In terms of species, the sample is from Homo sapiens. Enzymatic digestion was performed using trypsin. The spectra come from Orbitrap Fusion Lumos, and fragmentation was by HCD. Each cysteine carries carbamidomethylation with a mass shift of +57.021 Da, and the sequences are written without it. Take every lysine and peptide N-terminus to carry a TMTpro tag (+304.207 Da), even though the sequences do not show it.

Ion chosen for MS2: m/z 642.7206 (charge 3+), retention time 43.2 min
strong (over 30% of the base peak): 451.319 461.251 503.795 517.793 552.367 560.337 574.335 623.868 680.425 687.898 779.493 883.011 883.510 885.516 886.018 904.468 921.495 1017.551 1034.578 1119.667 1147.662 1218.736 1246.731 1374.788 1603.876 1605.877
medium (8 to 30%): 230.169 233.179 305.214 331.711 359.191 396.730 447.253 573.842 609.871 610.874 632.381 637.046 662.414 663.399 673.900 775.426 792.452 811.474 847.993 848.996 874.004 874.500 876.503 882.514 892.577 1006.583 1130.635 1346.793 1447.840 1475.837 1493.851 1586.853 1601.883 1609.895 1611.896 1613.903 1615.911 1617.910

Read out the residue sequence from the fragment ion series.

The precursor has m/z 642.7206 and charge 3+, which gives a neutral mass of 1925.140 Da.

Here is the y series, read from the C-terminus and starting from water plus a proton (19.018):
y1 451.319: +432.301 = K(+304.21)
y2 552.367: +101.048 = T
y3 680.425: +128.058 = Q
y4 779.493: +99.068 = V
y5 892.577: +113.084 = L/I
Step from the last y ion to MH+: 1033.57 = an unassigned stretch

b ions read from the N-terminal end; the starting point is a proton (1.007):
b(n) 792.452: +791.445 = an unassigned stretch
b(n) 921.495: +129.043 = E
b(n) 1034.578: +113.083 = L/I
b(n) 1147.662: +113.084 = L/I
b(n) 1246.731: +99.069 = V
b(n) 1374.788: +128.057 = Q
b(n) 1475.837: +101.049 = T
End of the b ladder to MH+ - H2O: 432.30 = K(+304.21)

What the steps support is [791.445]ELLVQTK; they leave the rest open. Read L as L or I.

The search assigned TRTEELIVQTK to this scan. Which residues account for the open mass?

(tmtpro)-TRTE weighs 791.446, for the gap of 791.445.
The whole peptide comes to 1925.144 Da, against 1925.140 measured.

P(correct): 0.99
Annotated peaks: cleaved tag at 305.214 | y(3)-H2O++ at 331.711 | b(4)++ at 396.730 | y(1)+ at 451.319 | b(5)++ at 461.251 | b(6)++ at 517.793 | y(2)+ at 552.367 | b(7)++ at 574.335 | b(8)++ at 623.868 | y(8)++ at 632.381 | precursor-NH3+++ at 637.046 | y(3)-H2O+ at 662.414 | y(9)-H2O++ at 673.900 | y(3)+ at 680.425 | b(9)++ at 687.898 | b(4)-NH3+ at 775.426 | y(4)+ at 779.493 | b(4)+ at 792.452 | y(5)+ at 892.577 | b(5)-NH3+ at 904.468 | b(5)+ at 921.495 | a(6)+ at 1006.583 | b(6)-NH3+ at 1017.551 | b(6)+ at 1034.578 | a(7)+ at 1119.667 | b(7)-NH3+ at 1130.635 | b(7)+ at 1147.662 | a(8)+ at 1218.736 | b(8)+ at 1246.731 | y(9)-H2O+ at 1346.793 | b(9)+ at 1374.788 | a(10)+ at 1447.840 | b(10)+ at 1475.837